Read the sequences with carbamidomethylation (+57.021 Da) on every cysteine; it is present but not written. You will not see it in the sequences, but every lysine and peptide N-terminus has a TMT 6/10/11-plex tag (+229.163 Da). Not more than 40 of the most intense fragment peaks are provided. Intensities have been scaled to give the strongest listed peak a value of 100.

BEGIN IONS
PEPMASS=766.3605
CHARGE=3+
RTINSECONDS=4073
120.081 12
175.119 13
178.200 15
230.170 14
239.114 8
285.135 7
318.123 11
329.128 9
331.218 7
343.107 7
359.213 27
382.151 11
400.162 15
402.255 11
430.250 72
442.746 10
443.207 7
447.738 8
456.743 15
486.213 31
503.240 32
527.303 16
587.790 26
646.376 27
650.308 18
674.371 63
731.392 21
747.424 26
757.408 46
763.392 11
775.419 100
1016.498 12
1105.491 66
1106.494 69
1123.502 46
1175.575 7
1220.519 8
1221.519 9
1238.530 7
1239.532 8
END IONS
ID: EAPFTHFDP(ox)SCLFPACR, 75%
Measured neutral mass: 2296.060 Da
Annotation:
imm F: 120.081
y1: 175.119
whole tag: 230.170
TH internal: 239.114
HF internal: 285.135
y2-NH3: 318.123
PAC internal: 329.128
a1: 331.218
b1: 359.213
HFD internal: 400.162
a2: 402.255
b2: 430.250
b6-H2O^2: 447.738
b6^2: 456.743
y4-NH3: 486.213
y4: 503.240
b3: 527.303
b8^2: 587.790
a4: 646.376
y5: 650.308
b4: 674.371
a5: 747.424
b5-H2O: 757.408
y6: 763.392
b5: 775.419
y9-H2O: 1105.491
y9-H2O+i: 1106.494
y9: 1123.502
y10-H2O: 1220.519
y10-H2O+i: 1221.519
y10: 1238.530
y10+i: 1239.532

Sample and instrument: organism=Mus musculus. Conditions of this sample: run type: fraction series; material: liver; genotype: Hlcs floxed; time: 24 h fasted; tmt mix: eGFP-injected control and iCre-injected Hlcs liver knockout; fraction: 8. The peptides come from proteins digested with trypsin. Fragmentation by HCD; spectra measured on Orbitrap Fusion Lumos.